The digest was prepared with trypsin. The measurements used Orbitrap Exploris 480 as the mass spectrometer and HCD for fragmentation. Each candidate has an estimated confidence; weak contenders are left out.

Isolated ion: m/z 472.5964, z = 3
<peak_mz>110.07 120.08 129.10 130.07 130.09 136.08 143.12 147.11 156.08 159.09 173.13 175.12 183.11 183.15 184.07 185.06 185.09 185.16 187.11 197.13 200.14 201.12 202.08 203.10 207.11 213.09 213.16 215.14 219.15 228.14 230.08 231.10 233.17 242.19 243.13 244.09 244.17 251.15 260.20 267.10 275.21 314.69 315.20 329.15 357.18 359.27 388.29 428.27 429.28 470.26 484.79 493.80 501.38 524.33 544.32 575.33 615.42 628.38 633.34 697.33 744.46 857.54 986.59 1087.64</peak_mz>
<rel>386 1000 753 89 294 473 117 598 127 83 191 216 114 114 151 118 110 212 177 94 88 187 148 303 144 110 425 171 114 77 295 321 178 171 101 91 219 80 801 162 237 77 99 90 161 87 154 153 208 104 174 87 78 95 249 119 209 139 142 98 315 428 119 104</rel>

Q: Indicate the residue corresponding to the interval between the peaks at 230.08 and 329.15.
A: For a gap of 99.07, the match is valine (V), with residue mass 99.07.

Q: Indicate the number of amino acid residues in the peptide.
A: It has 12 residues.

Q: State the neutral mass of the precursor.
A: Mass (neutral) 1414.767 Da, computed as (m/z − 1.00728) × 3.

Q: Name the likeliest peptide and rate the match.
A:
1) NDVTELENLIKK	0.99

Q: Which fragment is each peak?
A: {"y1-H2O": 129.10, "y1-NH3": 130.09, "y1": 147.11, "a2": 202.08, "b2": 230.08, "y2": 275.21, "b3": 329.15, "int LEN": 357.18, "y3": 388.29, "y7++": 429.28, "int LENL": 470.26, "y8-H2O++": 484.79, "y8++": 493.80, "y4": 501.38, "y9++": 544.32, "y5": 615.42, "y6": 744.46, "y7": 857.54, "y8": 986.59, "y9": 1087.64}

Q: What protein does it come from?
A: Swi5-dependent recombination DNA repair protein 1 homolog (Sfr1, Q8BP27), residues 256 to 267.

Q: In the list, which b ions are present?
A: b2 and b3.